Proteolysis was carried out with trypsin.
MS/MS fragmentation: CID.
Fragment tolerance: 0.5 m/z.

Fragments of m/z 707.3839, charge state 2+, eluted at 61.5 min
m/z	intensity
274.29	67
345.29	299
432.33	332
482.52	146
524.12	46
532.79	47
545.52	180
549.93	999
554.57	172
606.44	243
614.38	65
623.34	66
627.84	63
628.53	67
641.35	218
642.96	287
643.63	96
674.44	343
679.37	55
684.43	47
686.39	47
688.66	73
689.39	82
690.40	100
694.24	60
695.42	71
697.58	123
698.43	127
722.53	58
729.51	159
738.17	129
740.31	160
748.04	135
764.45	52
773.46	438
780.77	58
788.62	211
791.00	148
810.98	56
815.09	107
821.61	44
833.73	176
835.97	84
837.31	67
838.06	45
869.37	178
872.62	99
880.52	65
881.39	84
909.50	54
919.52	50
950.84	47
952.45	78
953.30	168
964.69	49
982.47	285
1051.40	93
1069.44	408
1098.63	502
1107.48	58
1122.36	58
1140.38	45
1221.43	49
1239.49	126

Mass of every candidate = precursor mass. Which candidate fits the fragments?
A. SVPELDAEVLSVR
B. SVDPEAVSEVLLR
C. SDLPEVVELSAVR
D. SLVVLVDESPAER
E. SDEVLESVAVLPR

Choice C, SDLPEVVELSAVR.

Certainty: confident, 99%
Peak identities:
y2+ 274.29
y3+ 345.29
y4+ 432.33
y5+ 545.52
y6+ 674.44
y7+ 773.46
y8+ 872.62
y10+ 1098.63
y10++ 549.93
y11++ 606.44
b6+ 641.35
b7+ 740.31
b8+ 869.37
b9+ 982.47
b10+ 1069.44
b12+ 1239.49
b5-H2O+ 524.12
b6-H2O+ 623.34
b7-H2O+ 722.53
b9-H2O+ 964.69
b10-H2O+ 1051.40
precursor-H2O++ 698.43